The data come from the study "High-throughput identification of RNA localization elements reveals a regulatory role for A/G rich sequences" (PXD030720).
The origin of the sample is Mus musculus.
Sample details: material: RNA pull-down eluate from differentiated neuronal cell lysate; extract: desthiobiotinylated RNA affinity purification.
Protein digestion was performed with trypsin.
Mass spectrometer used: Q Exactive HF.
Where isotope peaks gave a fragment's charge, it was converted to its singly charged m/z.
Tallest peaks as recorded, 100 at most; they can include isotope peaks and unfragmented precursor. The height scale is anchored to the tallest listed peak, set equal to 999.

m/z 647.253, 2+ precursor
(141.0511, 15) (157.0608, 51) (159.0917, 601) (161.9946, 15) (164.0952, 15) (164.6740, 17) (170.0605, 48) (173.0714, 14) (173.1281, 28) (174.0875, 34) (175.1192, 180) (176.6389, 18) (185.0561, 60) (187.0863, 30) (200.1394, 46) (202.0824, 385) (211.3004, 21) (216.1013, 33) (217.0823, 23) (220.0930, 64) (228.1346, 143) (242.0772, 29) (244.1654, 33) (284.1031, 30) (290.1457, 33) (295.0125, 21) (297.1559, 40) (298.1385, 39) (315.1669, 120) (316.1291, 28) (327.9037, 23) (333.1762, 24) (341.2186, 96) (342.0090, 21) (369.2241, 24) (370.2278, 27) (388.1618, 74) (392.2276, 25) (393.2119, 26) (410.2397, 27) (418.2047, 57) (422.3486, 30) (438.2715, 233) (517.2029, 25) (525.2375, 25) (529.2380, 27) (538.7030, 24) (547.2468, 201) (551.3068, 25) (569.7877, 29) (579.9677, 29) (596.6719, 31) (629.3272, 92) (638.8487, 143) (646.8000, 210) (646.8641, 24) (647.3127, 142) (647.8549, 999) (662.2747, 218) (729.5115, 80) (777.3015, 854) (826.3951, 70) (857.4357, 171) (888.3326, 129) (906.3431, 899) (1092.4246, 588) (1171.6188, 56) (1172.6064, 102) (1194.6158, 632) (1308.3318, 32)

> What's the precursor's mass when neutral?
1292.491 Da, found by subtracting 1.00728 from the m/z and multiplying the difference by 2.

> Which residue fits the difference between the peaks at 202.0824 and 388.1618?
With a residue mass of 186.0793, tryptophan (W) matches the gap of 186.0794.

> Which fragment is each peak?
175.12,y1 +R
290.15,y2 +D
418.20,y3 +Q
547.25,y4 +E
662.27,y5 +D
777.30,y6 +D
906.34,y7 +E
1092.42,y8 +W
202.08,b2 +SN
388.16,b3 +W
517.20,b4 +E
529.24,y4-H2O
888.33,y7-H2O
185.06,b2-NH3
174.09,a2
316.13,internal-WE
159.09,immonium W

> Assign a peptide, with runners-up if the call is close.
{"SNWEDDEQDR": 0.99}

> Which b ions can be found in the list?
b2, b3 and b4.

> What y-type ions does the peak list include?
y1, y2, y3, y4, y5, y6, y7 and y8.

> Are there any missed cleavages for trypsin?
None.

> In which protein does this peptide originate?
DnaJ homolog subfamily B member 6 (Dnajb6, O54946), residues 315 to 324.